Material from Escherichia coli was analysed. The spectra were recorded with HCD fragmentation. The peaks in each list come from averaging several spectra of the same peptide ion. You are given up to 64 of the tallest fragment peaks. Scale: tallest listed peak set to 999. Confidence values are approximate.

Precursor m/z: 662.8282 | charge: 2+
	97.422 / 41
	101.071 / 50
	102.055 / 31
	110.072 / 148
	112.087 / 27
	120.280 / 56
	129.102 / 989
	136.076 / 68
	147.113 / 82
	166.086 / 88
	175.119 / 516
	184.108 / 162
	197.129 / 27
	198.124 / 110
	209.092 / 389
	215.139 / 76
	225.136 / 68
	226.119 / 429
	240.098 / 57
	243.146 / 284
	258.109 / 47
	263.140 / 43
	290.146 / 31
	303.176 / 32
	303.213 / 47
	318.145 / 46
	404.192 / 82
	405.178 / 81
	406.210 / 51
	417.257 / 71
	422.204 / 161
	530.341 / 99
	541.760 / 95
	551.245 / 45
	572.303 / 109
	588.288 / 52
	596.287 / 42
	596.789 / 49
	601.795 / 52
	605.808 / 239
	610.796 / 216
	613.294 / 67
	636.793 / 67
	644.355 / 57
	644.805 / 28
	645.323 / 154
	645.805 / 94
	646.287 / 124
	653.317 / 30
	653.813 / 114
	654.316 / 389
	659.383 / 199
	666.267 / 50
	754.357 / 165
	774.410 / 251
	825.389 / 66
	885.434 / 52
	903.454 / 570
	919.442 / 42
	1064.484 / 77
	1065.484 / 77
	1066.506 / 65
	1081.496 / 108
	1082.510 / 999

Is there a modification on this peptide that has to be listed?
Yes. Mods: oxidation on Y3.

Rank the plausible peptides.
1. NKY(ox)EDEINKR	99%

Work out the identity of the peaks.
[(175.119, "y1"), (303.213, "y2"), (417.257, "y3"), (530.341, "y4"), (659.383, "y5"), (774.410, "y6"), (903.454, "y7"), (1082.510, "y8"), (541.760, "y8 2+"), (605.808, "y9 2+"), (243.146, "b2"), (422.204, "b3"), (551.245, "b4"), (666.267, "b5"), (885.434, "y7-H2O"), (1065.484, "y8-NH3"), (225.136, "b2-H2O"), (226.119, "b2-NH3"), (404.192, "b3-H2O"), (405.178, "b3-NH3"), (654.316, "p-NH3 2+"), (102.055, "immonium E"), (112.087, "immonium R-NH3"), (136.076, "immonium Y")]

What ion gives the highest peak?
m/z 1082.510 is identified as y8, representing the last 8 residues (YEDEINKR), charge 1+.

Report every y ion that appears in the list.
y1, y2, y3, y4, y5, y6, y7, y8 and y9.

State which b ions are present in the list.
b2, b3, b4 and b5.